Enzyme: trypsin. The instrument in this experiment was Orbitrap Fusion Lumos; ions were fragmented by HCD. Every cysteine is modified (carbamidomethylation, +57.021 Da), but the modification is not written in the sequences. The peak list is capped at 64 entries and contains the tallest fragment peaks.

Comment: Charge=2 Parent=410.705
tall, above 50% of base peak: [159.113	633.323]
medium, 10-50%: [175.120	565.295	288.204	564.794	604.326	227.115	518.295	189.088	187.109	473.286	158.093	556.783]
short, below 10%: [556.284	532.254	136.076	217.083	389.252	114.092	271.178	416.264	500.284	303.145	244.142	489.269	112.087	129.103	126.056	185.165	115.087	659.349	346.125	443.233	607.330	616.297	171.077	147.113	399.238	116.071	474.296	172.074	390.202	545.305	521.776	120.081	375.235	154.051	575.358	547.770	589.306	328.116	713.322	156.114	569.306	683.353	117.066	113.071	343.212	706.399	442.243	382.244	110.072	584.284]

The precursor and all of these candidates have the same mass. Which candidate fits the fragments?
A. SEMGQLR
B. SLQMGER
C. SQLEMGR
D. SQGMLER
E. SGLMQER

SEMGQLR, candidate A.

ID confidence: high
Annotation:
112.087	imm(R-NH3)
158.093	y1-NH3
175.120	y1
189.088	a2
217.083	b2
271.178	y2-NH3
288.204	y2
399.238	y3-NH3
416.264	y3
473.286	y4
604.326	y5
Probably mixed in: VSRPENEQLR [z=3] - b2 187.109, b3 343.212, y4 545.305, b5 569.306, y5 659.349, b6 683.353